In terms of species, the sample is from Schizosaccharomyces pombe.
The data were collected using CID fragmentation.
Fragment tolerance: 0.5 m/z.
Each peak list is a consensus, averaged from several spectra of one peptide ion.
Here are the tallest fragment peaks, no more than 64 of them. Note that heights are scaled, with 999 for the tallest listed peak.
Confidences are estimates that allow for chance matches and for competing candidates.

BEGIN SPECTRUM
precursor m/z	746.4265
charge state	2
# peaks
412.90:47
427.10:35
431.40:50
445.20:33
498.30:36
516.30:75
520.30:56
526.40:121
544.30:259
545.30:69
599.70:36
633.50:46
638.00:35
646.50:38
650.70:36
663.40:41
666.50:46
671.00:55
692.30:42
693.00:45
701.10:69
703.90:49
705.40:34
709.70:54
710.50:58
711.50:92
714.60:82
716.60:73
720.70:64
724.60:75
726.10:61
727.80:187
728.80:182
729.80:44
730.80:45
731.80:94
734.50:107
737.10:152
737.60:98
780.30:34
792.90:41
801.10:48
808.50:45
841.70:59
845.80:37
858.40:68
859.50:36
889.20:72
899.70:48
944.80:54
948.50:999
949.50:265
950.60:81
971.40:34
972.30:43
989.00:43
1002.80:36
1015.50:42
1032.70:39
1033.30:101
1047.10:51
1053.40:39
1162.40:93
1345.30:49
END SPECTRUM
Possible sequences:
1. LSEDVPAFLFLIK (confident)
Modified residues: none
Calculated monoisotopic mass: 1490.8385 Da
Explained intensity: 43%
Protein's organism: Schizosaccharomyces pombe
Stretches of unproven order: L1-E3, P6-A7, F10-K13
Peak assignments: 427.10 (b4-H2O) | 445.20 (b4) | 516.30 (a5) | 520.30 (y4) | 526.40 (b5-H2O) | 544.30 (b5) | 545.30 (b5 isotope) | 633.50 (y5) | 737.10 (precursor-H2O++) | 780.30 (y6) | 948.50 (y8) | 949.50 (y8 isotope) | 972.30 (b9) | 1162.40 (y10)